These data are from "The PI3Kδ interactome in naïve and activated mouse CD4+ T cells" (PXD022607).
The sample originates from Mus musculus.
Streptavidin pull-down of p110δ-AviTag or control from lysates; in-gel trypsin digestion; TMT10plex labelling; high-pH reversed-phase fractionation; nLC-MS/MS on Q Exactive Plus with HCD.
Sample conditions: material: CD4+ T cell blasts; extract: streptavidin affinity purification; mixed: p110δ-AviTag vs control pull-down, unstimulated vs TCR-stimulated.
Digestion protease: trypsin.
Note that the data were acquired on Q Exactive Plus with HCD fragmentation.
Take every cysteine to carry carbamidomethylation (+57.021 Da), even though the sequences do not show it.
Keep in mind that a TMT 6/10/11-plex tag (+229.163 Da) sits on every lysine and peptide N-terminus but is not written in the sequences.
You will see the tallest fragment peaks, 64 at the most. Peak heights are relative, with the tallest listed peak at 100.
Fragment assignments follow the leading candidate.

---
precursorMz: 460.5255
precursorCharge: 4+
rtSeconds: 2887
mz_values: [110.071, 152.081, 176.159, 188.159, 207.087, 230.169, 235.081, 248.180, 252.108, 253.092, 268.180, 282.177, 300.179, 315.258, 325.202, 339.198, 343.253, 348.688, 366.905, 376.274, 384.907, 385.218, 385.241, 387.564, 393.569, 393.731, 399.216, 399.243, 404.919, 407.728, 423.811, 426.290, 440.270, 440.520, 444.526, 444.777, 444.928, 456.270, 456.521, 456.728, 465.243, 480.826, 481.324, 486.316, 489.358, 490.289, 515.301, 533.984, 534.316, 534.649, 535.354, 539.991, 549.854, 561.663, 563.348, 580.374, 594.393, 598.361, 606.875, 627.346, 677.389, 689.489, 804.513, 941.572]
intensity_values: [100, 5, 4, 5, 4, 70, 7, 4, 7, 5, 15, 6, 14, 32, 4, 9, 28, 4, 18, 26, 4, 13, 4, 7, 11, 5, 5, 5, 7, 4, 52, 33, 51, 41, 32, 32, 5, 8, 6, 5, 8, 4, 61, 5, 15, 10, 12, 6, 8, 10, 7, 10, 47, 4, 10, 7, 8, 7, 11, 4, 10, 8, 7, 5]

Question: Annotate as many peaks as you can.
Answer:
y(1) +K	376.27
y(2) +L	489.36
y(3)^2 +K	423.81
y(4)^2 +D	481.32
y(5)^2 +H	549.85
y(5)^3	366.91
y(6)^2 +N	606.88
y(6)^3	404.92
b(1) +I	343.25
b(2) +M(ox)	490.29
b(3) +H	627.35
y(6)-NH3^2	598.36
b(2)-CH4SO	426.29
b(3)-CH4SO	563.35
b(4)-CH4SO	677.39
a(1)	315.26
prec-CH4SO^4	444.53
prec-NH3^4	456.27
internal-HN	252.11
internal-HD	253.09
imm(H)	110.07
whole tag	230.17
prec-CH4SO^4 13C	444.78
prec-NH3^4 13C	456.52

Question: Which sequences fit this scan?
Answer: IM(ox)HNHDKLK
Assignment confidence: high
Runners-up: none in contention

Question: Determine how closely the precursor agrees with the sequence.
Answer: Calculated m/z 460.5274 implies an error of -4.1 ppm.

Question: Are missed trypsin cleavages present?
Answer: Yes: after K7 (1 in all).

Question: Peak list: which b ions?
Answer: b1, b2 and b3.